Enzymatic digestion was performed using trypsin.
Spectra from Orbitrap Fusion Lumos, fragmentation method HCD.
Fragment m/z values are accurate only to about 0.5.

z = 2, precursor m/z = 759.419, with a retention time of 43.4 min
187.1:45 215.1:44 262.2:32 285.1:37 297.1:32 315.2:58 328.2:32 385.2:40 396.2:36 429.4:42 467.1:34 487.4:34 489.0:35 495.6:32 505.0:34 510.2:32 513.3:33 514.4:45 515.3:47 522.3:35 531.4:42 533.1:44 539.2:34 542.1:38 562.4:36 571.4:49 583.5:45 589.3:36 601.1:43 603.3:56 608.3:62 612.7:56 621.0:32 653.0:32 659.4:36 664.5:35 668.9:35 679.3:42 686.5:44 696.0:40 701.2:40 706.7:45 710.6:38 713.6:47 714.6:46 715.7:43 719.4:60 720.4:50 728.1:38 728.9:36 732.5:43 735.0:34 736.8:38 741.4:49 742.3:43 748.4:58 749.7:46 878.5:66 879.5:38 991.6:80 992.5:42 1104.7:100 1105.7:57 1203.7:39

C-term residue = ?
Arginine [R].

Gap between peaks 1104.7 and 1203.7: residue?
gap=99.0; residue=valine (V); residue mass=99.1

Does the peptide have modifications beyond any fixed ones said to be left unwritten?
No, none to report.

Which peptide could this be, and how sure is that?
  ENAVLIFQLIDSR	99%

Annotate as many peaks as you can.
y9	1104.7
y8	991.6
y7	878.5
b3	315.2
y9 iso1	1105.7
y5	603.3
y8 iso1	992.5
y10	1203.7
y7 iso1	879.5
b4-H2O	396.2
b3-H2O	297.1
b5-NH3	510.2
y2	262.2

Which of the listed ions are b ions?
b3.

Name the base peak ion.
m/z 1104.7 is identified as y9, representing the last 9 residues (LIFQLIDSR), charge 1+.

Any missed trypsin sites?
None were missed.